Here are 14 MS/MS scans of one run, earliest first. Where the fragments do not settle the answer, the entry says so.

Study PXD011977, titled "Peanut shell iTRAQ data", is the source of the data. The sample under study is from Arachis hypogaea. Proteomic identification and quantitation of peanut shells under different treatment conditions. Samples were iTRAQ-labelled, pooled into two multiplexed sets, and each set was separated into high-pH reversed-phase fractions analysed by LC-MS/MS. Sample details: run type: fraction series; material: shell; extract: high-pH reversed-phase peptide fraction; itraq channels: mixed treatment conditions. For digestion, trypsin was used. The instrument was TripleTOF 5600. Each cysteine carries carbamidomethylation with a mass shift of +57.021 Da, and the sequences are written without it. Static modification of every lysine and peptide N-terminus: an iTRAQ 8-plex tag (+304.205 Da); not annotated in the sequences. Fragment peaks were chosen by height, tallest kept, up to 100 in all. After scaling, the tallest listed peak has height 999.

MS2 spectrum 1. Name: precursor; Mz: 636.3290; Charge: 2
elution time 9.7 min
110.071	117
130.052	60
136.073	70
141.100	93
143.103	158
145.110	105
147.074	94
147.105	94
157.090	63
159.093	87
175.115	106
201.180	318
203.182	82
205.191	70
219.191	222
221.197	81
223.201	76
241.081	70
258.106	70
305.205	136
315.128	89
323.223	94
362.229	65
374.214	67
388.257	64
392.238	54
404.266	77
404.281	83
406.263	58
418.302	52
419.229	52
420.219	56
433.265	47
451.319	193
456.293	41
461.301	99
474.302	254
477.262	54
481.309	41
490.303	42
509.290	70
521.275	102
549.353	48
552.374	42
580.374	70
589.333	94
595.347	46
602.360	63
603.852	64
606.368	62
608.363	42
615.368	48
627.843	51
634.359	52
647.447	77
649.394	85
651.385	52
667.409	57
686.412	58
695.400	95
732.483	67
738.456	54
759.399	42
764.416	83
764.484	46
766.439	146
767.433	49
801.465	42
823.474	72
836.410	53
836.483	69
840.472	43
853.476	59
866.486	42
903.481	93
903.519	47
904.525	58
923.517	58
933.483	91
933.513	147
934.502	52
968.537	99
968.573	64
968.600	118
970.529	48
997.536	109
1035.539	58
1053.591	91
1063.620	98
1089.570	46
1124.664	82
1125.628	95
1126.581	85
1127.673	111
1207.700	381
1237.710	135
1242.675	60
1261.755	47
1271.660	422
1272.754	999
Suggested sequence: VGFSASSGQQ (fairly high)
Fragment ions: y1-NH3 (130.052); y1 (147.074); y2-NH3 (258.106); y3-NH3 (315.128); b1 (404.281); b2 (461.301); a3 (580.374); b3 (608.363); a4 (667.409); b4 (695.400); b5 (766.439); b6 (853.476); b8 (997.536); precursor (1271.660)

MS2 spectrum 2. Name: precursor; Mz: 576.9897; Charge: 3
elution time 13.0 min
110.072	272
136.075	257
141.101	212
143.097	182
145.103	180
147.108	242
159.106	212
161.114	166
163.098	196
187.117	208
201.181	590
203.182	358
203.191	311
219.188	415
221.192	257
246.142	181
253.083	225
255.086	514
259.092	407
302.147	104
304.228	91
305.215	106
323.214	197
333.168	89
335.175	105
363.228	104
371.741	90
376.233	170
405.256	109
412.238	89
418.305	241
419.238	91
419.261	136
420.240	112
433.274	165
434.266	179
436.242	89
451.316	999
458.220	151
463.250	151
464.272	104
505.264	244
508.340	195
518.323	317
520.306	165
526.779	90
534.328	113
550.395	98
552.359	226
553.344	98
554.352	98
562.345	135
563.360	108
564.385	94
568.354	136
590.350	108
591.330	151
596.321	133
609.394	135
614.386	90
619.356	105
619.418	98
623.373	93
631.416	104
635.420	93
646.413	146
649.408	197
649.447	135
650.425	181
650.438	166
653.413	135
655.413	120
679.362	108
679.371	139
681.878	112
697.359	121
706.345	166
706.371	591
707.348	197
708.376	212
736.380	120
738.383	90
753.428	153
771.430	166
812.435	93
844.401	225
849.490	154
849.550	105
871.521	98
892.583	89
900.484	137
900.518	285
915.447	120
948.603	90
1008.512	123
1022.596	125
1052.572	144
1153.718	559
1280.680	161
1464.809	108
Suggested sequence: GTGADPFGAPTK selected as M+2 (medium)
Fragment ions: y1 (451.316); b3 (520.306); y2 (552.359); b4 (591.330); y3-H2O (631.416); y3 (649.408); b5 (706.371)

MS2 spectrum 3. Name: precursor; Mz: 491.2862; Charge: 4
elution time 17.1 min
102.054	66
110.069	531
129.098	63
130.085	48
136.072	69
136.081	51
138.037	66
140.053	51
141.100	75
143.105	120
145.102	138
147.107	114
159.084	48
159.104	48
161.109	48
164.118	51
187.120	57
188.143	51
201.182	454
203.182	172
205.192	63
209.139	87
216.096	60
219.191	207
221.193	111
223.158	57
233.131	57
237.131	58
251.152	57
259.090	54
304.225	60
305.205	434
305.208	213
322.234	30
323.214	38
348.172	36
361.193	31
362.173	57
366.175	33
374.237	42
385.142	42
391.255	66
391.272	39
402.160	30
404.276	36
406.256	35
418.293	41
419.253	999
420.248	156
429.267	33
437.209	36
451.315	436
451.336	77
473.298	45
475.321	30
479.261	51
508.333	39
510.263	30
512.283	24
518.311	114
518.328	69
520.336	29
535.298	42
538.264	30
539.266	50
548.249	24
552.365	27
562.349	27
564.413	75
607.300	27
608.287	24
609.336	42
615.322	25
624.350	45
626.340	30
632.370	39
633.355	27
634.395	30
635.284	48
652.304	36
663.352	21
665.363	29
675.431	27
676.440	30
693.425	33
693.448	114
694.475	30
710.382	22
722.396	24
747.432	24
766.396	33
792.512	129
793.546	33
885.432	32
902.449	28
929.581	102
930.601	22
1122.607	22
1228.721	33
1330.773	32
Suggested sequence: NVNTGELHVEIK selected as M+1 (medium) or NVN[Deamidated]TGELHVEIK (very low)
The 1 Da shift has two readings: isotope or deamidation.
Fragment ions for the leading candidate: immonium E (102.054); immonium H (110.069); internal HVE (366.175); a1 (391.255); internal NTGE (402.160); b1 (419.253); y1 (451.315); internal ELHV (479.261); b2 (518.328); y2 (564.413); b9-NH3^2+ (626.340); b3 (632.370); y3-H2O (675.431); y3-H2O M+1 (676.440); y3 (693.448); y10^2+ (722.396); y4 (792.512); b6-NH3 (902.449); y5 (929.581); y8 (1228.721)

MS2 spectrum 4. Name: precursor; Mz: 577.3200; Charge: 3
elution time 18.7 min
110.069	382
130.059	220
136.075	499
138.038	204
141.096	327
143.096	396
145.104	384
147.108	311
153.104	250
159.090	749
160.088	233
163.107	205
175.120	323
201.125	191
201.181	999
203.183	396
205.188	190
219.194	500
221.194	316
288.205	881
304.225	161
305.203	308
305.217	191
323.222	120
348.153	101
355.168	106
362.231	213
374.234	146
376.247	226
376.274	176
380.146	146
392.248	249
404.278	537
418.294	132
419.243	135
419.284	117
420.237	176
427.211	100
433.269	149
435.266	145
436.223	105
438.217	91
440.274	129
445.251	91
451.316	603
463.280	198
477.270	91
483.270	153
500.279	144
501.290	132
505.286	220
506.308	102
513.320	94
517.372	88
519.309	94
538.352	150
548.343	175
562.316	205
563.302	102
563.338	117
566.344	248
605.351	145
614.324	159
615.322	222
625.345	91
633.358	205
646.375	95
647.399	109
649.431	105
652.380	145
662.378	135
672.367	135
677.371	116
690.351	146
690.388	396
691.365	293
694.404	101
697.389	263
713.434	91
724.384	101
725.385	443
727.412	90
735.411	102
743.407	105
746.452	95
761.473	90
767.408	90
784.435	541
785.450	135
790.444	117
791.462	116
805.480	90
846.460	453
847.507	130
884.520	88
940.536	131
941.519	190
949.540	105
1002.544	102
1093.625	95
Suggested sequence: AEGAGVGVGINPDIR selected as M+1 (high)
Fragment ions: y1 (175.120); y2 (288.205); b1 (376.247); y4 (500.279); b2 (505.286); b3 (562.316); y5 (614.324); y5 M+1 (615.322); b4 (633.358); b5-H2O (672.367); y14^2+ (677.371); y6 (727.412); y7-NH3 (767.408); y7 (784.435); b7 (846.460); y9 (940.536); b9 (1002.544)

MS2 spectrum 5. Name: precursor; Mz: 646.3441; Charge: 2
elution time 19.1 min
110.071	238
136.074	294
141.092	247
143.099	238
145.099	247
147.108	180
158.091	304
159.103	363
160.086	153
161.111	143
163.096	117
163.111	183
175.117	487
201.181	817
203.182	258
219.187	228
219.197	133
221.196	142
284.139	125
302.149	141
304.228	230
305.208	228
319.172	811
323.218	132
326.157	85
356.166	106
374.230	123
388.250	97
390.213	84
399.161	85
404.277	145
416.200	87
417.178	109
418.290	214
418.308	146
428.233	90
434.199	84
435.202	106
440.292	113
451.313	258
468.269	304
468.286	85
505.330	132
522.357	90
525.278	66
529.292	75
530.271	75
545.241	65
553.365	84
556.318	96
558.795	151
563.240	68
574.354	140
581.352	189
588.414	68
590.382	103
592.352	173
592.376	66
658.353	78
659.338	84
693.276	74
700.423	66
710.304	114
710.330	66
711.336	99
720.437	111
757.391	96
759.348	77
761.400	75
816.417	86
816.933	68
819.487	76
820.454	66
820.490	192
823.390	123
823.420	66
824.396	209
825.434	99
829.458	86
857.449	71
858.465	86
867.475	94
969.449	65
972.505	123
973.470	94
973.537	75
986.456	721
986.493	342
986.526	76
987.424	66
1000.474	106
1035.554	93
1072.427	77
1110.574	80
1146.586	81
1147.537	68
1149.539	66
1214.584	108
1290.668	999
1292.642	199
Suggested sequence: YLFEDGSR selected as M+1 (high)
Fragment ions: immonium Y (136.074); y1-NH3 (158.091); y1 (175.117); y3-NH3 (302.149); y3 (319.172); y4-NH3 (417.178); y4 (434.199); b1 (468.269); a2 (553.365); y5 (563.240); b2 (581.352); y6-NH3 (693.276); a3 (700.423); y6 (710.304); y7 (823.390); y7 M+1 (824.396); b5 (972.505)

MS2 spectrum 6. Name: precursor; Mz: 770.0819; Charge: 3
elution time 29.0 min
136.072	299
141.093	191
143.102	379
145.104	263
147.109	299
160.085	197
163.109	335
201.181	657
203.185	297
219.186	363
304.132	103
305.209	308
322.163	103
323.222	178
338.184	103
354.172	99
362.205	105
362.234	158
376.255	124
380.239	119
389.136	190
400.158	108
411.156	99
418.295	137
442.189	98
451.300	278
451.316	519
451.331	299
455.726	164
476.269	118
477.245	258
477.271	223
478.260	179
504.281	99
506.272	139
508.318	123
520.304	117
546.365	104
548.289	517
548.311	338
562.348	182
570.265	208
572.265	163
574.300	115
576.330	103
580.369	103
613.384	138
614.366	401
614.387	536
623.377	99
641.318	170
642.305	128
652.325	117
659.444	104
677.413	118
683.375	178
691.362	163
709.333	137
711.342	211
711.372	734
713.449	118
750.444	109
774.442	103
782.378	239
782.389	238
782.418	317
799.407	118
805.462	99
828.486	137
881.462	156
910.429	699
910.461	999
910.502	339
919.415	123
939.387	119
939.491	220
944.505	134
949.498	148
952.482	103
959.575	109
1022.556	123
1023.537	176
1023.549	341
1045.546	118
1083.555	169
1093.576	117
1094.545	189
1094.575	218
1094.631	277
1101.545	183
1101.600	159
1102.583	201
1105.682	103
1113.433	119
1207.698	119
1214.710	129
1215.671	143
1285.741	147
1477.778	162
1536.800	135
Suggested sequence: GN[Deamidated]AYAQIAIGTDDVYK (fairly high)
Fragment ions: b1 (362.234); y1 (451.316); a3 (520.304); b3 (548.289); y2 (614.387); b4 (711.372); y3 (713.449); b5 (782.389); y4 (828.486); b6 (910.461); b7 (1023.537); y7-H2O (1083.555); b8 (1094.575)

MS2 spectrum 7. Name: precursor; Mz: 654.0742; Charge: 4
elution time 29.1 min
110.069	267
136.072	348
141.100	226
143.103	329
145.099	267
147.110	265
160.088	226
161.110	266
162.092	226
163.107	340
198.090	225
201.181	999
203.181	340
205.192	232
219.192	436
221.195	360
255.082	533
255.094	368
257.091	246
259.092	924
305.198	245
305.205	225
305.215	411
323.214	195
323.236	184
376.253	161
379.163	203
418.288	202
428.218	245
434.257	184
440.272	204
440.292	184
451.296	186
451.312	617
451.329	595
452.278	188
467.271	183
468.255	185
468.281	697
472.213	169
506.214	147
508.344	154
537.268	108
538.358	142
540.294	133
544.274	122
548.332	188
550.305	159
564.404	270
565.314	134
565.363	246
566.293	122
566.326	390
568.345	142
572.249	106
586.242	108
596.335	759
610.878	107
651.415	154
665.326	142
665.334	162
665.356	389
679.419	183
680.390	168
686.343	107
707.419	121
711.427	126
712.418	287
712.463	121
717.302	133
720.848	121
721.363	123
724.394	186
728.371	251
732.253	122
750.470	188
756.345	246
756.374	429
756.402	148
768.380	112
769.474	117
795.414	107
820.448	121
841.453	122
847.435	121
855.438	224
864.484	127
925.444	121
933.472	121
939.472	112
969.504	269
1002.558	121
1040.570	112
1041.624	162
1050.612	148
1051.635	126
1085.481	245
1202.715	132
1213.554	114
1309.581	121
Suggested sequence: YQCVN[Deamidated]DQNLMAQEFNK selected as M+2 (medium) or YQCVNDQ[Deamidated]NLMAQEFNK selected as M+2 (very low)
Fragment ions for the leading candidate: whole tag (305.215); y1 (451.312); b1 (468.281); y2-NH3 (548.332); y2 (565.363); a2 (568.345); b2 (596.335); y3 (712.418); a3 (728.371); b3 (756.374); b4 (855.438); y6 (1040.570); b6 (1085.481); b7 (1213.554); b8-H2O (1309.581)

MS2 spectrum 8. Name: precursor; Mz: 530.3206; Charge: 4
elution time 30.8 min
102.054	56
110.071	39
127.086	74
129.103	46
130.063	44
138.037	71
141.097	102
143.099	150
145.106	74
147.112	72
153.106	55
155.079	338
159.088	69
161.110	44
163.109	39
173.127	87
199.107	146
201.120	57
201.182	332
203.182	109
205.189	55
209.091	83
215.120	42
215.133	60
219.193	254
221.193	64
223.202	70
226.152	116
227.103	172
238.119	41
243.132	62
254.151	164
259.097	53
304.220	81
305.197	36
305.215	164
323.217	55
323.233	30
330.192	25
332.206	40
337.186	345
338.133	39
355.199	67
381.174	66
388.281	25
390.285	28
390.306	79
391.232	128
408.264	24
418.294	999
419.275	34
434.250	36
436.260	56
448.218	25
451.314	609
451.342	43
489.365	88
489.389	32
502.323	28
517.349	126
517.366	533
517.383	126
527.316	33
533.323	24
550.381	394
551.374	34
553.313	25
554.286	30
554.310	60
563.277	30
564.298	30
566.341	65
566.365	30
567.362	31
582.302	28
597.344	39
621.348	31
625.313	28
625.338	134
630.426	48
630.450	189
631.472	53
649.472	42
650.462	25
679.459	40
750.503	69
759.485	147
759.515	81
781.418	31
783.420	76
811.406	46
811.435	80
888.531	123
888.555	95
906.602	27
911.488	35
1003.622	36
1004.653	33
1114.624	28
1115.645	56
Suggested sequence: LVLEEPEPGVTVVK selected as M+1 (high)
Fragment ions: immonium E (102.054); internal PEPG (381.174); a1 (390.306); b1 (418.294); y1 (451.314); a2 (489.365); y7^2+ (502.323); b2 (517.366); y2 (550.381); b3 (630.450); y4 (750.503); b4 (759.485); b5 (888.531); y6 (906.602); b7 (1114.624); y8-NH3 (1115.645)

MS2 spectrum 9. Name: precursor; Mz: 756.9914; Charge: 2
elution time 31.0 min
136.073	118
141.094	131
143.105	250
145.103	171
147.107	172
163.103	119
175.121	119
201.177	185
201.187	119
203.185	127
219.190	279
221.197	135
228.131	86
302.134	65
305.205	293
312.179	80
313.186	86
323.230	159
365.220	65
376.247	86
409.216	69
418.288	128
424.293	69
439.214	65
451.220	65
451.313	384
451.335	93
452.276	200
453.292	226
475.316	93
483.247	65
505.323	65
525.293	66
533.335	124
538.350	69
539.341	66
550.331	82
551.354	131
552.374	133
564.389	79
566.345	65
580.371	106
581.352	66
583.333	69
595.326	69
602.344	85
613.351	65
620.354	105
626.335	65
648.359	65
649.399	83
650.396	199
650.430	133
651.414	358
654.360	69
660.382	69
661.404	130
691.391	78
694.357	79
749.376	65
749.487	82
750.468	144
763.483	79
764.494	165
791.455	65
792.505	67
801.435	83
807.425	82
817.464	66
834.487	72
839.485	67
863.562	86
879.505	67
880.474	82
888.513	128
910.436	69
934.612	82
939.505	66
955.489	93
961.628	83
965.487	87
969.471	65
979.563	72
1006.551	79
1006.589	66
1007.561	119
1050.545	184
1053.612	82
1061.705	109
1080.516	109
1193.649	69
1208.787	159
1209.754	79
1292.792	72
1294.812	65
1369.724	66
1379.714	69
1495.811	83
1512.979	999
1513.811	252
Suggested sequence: FVVIVAQ[Deamidated]K (very low) or FVVIVAQK selected as M+1 (very low)
The 1 Da shift has two readings: isotope or deamidation.
Fragment ions for the leading candidate: a1 (424.293); y1 (451.313); b1 (452.276); b2-H2O (533.335); b2 (551.354); y2 (580.371); b3 (650.430); y3 (651.414); y4 (750.468); y5 (863.562); y7 (1061.705); precursor (1512.979)

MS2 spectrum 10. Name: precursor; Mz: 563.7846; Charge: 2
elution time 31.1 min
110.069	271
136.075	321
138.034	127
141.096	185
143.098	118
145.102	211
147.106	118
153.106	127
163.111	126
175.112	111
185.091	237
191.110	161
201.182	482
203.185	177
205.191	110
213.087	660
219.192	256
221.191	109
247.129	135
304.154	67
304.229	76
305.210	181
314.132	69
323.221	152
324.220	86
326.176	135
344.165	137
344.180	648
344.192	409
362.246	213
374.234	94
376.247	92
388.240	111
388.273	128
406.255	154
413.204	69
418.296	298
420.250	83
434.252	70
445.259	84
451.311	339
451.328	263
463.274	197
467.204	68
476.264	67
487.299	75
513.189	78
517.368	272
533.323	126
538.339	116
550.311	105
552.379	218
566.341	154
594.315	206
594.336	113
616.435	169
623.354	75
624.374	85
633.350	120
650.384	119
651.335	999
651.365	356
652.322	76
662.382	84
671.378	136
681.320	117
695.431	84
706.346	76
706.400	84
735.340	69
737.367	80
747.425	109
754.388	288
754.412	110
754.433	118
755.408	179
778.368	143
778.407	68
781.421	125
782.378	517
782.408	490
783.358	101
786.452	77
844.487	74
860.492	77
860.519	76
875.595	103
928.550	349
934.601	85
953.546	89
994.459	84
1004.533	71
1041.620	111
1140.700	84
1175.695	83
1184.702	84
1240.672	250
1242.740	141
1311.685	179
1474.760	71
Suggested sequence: TGMGMPDL selected as M+1 (high)
Fragment ions: y2 (247.129); whole tag (305.210); y3-H2O (326.176); y3 (344.180); b1 (406.255); b2-H2O (445.259); b2 (463.274); b3 (594.315); b4 (651.335); b5 (782.378); b7 (994.459)

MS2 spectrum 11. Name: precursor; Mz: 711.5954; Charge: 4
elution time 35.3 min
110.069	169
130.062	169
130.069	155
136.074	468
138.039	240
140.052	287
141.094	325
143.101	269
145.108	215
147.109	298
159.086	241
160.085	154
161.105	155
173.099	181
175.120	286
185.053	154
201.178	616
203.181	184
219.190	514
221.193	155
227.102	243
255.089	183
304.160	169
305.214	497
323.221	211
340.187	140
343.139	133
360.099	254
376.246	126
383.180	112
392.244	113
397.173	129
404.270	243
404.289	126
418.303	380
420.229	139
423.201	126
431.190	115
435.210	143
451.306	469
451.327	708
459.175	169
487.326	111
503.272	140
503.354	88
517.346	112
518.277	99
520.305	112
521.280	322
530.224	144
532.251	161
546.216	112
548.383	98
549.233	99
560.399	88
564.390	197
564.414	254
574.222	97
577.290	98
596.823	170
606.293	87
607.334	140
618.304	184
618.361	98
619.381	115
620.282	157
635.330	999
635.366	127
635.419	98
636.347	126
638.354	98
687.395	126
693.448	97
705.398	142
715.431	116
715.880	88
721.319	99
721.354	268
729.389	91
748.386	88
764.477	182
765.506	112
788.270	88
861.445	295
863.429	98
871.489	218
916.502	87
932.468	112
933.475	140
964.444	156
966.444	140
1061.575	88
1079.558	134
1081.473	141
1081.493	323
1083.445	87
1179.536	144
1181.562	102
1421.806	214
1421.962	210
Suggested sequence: SENPEAMDEDVVDDEVAEIK selected as M+1 (medium)
Fragment ions: whole tag (305.214); b1 (392.244); y1 (451.327); b2-H2O (503.272); b2 (521.280); a3 (607.334); b3-NH3 (618.304); b3 (635.330); y3 (693.448); y4 (764.477); b6 (932.468); b6 M+1 (933.475)

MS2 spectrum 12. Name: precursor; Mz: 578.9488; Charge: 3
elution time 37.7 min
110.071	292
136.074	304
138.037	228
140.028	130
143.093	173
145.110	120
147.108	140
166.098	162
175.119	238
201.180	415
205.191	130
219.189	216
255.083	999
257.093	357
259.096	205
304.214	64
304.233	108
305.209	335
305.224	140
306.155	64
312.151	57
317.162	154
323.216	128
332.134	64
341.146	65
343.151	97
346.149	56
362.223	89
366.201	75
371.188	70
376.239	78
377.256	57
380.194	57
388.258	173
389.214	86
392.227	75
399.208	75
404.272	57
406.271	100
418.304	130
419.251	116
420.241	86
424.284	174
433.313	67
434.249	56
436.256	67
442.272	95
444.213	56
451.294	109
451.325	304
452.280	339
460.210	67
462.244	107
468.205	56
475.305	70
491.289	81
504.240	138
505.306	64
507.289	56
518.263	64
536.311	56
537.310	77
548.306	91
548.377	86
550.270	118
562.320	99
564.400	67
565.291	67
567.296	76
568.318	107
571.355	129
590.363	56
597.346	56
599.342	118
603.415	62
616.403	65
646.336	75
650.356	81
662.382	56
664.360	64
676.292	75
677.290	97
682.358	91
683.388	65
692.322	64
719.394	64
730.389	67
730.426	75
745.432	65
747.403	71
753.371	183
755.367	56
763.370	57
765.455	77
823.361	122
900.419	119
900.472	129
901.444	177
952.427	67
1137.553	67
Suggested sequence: FFPSEFGN[Deamidated]DVDR (medium)
Fragment ions: y1 (175.119); y3 (389.214); a1 (424.284); b1 (452.280); y4 (504.240); a2 (571.355); b2 (599.342); y6 (676.292); y7 (823.361)

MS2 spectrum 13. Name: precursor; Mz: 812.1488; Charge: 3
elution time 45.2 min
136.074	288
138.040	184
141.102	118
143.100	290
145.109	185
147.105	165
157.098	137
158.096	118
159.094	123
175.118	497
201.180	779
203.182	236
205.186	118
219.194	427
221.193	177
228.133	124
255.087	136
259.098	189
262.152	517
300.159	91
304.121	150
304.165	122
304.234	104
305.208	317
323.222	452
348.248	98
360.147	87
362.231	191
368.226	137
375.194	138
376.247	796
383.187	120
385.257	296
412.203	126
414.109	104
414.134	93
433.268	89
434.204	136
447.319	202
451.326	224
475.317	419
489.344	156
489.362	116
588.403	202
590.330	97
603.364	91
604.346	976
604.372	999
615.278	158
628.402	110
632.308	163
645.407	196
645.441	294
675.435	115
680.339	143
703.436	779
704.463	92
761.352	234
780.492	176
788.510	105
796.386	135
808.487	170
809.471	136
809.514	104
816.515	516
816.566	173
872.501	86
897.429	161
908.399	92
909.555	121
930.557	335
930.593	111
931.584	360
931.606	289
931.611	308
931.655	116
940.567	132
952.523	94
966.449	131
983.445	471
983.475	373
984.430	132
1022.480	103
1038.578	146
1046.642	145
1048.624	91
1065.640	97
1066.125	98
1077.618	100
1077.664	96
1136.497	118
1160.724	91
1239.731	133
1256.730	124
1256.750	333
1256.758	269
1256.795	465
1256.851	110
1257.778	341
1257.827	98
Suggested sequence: AIDVLNFTPLN[Deamidated]NKPIR (low) or ALDVLNFTPLN[Deamidated]NKPIR (low) or AIDVLNFTPLNNKPIR selected as M+1 (very low)
Fragment ions for the leading candidate: y1 (175.118); a1 (348.248); y3-NH3 (368.226); b1 (376.247); y3 (385.257); b3 (604.372); a4 (675.435); b4 (703.436); b5 (816.515); b6 (930.557); y5 (931.606); y6 (1046.642); b7 (1077.618); y8-NH3 (1239.731); y8 (1256.758)

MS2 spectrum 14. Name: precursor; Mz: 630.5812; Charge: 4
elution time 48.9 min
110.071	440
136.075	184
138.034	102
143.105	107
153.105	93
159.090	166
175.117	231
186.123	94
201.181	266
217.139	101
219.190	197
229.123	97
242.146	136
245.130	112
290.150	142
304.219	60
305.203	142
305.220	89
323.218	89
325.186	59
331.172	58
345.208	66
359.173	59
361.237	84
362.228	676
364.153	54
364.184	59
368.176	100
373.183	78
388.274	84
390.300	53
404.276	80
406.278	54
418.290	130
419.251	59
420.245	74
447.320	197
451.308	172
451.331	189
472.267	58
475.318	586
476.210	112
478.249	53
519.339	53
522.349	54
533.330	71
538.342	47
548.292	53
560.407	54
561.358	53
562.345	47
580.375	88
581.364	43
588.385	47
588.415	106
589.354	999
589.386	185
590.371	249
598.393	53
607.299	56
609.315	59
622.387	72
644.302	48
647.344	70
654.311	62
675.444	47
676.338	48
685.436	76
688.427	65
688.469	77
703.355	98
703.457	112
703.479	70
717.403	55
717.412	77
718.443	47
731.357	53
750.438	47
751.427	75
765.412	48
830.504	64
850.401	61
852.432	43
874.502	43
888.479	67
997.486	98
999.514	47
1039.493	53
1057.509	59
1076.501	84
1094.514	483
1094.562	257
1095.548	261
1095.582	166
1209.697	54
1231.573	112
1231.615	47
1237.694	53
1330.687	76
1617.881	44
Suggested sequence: GINVEGAIMVHPFFGGLGEDR (high)
Fragment ions: immonium H (110.071); y1 (175.117); y2 (290.150); b1 (362.228); internal MVH (368.176); a2 (447.320); b2 (475.318); y4 (476.210); a3 (561.358); b3 (589.354); y11-H2O^2+ (607.299); b4 (688.427); y13^2+ (731.357); y8 (850.401); b6 (874.502); y9 (997.486); y10-H2O (1076.501); y10 (1094.514); y11 (1231.573)